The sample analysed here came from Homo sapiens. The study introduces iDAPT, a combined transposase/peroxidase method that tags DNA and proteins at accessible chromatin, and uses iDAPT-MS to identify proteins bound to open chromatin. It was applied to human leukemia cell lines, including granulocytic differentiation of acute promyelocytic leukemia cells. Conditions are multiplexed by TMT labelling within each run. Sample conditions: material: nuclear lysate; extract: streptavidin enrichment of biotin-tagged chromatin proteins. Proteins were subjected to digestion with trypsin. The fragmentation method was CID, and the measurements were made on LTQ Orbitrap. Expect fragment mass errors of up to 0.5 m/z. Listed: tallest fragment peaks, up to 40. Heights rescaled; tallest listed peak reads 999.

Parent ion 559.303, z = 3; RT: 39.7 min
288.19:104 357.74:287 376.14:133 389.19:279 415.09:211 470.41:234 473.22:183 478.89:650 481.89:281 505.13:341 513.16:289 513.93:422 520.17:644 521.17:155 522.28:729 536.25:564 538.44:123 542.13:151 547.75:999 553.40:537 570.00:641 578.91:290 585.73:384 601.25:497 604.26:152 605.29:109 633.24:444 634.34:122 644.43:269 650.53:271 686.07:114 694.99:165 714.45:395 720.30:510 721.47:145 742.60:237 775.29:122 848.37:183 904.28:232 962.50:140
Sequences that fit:
- [TMT6plex]-EAGNINQSLMTLR (prob. 99%)
Modifications: a TMT 6/10/11-plex tag on the N-terminus; Monoisotopic mass: 1674.8926 Da; Matched intensity: 62%; Neutral mass: 1674.887 Da; Residues whose order the peaks leave open: E1-N4, L12-R13
Explained peaks:
288.19,y2 +LR
389.19,y3 +T
520.17,y4 +M
633.24,y5 +L
720.30,y6 +S
848.37,y7 +Q
962.50,y8 +N
481.89,y8²⁺
538.44,y9²⁺ +I
601.25,b4
714.45,b5 +I
357.74,b5²⁺
478.89,b7²⁺ +NQ
522.28,b8²⁺ +S
578.91,b9²⁺ +L
644.43,b10²⁺ +M
694.99,b11²⁺ +T
513.16,b8-H2O²⁺
570.00,b9-H2O²⁺
553.40,prec-H2O³⁺
521.17,y4 isotope
634.34,y5 isotope
721.47,y6 isotope